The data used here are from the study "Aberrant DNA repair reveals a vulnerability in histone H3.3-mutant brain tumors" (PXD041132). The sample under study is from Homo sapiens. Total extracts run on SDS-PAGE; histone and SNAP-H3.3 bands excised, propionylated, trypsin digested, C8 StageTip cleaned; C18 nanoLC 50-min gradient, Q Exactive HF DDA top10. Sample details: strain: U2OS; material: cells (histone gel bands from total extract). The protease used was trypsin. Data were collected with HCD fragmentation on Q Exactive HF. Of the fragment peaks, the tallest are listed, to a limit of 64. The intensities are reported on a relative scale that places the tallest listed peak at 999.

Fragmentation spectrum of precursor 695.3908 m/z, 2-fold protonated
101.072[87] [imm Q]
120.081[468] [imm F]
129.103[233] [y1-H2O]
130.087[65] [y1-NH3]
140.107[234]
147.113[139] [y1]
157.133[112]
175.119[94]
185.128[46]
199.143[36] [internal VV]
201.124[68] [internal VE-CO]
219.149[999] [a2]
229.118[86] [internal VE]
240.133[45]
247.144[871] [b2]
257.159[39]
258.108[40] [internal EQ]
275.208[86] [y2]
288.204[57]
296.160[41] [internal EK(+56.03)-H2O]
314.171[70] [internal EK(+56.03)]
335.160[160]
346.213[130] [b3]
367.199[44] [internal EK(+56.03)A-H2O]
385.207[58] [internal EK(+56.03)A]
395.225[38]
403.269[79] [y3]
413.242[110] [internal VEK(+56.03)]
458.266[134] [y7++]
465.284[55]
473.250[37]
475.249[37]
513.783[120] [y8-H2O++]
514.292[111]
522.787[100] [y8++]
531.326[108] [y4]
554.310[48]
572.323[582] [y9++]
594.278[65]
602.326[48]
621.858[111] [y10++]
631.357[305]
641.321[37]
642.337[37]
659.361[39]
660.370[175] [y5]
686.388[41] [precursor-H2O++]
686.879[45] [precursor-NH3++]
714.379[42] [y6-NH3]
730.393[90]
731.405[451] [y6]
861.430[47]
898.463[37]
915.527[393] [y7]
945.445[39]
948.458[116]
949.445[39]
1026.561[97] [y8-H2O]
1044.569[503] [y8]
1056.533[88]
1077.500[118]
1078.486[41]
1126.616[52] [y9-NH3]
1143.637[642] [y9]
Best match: FVVEK(+56.03)AEQQKK
How sure: 90%
Elemental formula: C63H104N16O19; Share of listed intensity explained: 76%; Backbone bonds with an ion: 10 of 10; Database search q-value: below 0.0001; Species: Homo sapiens; Order not fixed by the main ion series: none